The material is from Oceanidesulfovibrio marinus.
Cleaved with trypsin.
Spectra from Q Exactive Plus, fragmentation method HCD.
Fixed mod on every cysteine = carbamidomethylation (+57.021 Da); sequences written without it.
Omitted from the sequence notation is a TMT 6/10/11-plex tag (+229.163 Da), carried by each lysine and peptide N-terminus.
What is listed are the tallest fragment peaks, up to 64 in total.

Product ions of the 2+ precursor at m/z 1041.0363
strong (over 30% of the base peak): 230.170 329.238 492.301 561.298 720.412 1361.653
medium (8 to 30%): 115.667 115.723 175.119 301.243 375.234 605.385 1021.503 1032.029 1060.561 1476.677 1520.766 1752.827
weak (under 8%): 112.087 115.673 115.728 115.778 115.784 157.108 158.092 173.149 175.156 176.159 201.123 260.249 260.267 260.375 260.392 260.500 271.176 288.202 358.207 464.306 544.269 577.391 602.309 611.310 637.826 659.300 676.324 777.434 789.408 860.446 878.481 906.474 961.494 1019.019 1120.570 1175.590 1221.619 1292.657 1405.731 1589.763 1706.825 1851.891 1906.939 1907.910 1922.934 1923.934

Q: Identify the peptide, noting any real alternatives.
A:
1. VYIDGEDVTALDGESLR [firm, 99%]

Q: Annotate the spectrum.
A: R-17 immonium (112.087); y1-18 (157.108); y1-17 (158.092); y1 (175.119); int(VT) (201.123); tag ion (230.170); y2-17 (271.176); y2 (288.202); a1 (301.243); b1 (329.238); y3-17 (358.207); y3 (375.234); a2 (464.306); b2 (492.301); y5-17 (544.269); y5 (561.298); a3 (577.391); b3 (605.385); y6-17 (659.300); y6 (676.324); b4 (720.412); b5 (777.434); y7 (789.408); y8 (860.446); a6 (878.481); b6 (906.474); y9 (961.494); b7 (1021.503); p-18^2+ (1032.029); y10 (1060.561); b8 (1120.570); y11 (1175.590); b9 (1221.619); b10 (1292.657); y13 (1361.653); b11 (1405.731); y14 (1476.677); b12 (1520.766); y15 (1589.763); b14 (1706.825); y16 (1752.827); b16 (1906.939)